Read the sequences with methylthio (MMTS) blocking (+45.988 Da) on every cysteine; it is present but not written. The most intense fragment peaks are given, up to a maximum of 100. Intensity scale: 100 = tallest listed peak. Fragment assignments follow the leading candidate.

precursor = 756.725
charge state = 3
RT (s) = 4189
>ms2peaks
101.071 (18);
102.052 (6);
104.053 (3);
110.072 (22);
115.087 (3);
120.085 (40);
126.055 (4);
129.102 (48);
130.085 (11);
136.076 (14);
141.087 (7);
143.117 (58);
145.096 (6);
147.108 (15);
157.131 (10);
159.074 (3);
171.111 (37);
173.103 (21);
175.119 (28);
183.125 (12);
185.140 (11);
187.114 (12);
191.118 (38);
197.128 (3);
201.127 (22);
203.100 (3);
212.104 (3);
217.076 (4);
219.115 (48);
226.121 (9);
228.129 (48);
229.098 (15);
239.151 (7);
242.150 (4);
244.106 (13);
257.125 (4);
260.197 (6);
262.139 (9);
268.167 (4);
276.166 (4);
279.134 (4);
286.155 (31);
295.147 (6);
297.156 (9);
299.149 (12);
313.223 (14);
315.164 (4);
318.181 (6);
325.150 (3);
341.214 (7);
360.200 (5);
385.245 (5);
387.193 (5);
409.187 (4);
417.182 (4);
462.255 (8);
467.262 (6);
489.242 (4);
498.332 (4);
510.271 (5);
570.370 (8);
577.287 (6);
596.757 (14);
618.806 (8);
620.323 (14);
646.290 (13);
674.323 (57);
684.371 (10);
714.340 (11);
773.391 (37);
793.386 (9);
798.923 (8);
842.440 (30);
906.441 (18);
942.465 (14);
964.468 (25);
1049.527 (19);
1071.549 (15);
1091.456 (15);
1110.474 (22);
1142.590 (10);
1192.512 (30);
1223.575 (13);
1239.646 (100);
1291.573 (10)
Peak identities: {"y1 +R": 175.12, "y3 +NA": 360.20, "y4 +E": 489.24, "y6 +GQ": 674.32, "y7 +V": 773.39, "y7++": 387.19, "y11": 1071.55, "y12 +A": 1142.59, "y13 +P": 1239.65, "y13++": 620.32, "y14++ +K": 684.37, "y17++ +GTA": 798.92, "y18++ +S": 842.44, "y20++ +DE": 964.47, "y22++ +GL": 1049.53, "b2 +GL": 171.11, "b4 +GL": 341.21, "b14-H2O++": 618.81, "a2": 143.12, "a4": 313.22, "int. AGL": 242.15, "int. AGAG": 257.13, "int. PAGA": 297.16, "int. PAGAGL": 467.26, "immonium Q": 101.07}
Possible identities:
* GLGLDESGTAKPAGAGLVGQENAR, probability 99%
PTMs: none | Molecular formula: C94H158N30O35 | Calculated monoisotopic mass: 2267.1506 Da | Bonds covered: 13 of 23 | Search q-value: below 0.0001 | Observed mass: 2267.153 Da | Order taken from the database: G1-L2, G3-L4, D5-E6, G8-A10, G14-L17, G19-Q20, N22-A23

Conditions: Sample from Gallus gallus. Experimental condition: strain: specific-pathogen-free White Leghorn; material: spleen; time: 4 days post-infection. Protein cleavage by trypsin. The mass spectrometer used for acquisition was Q Exactive.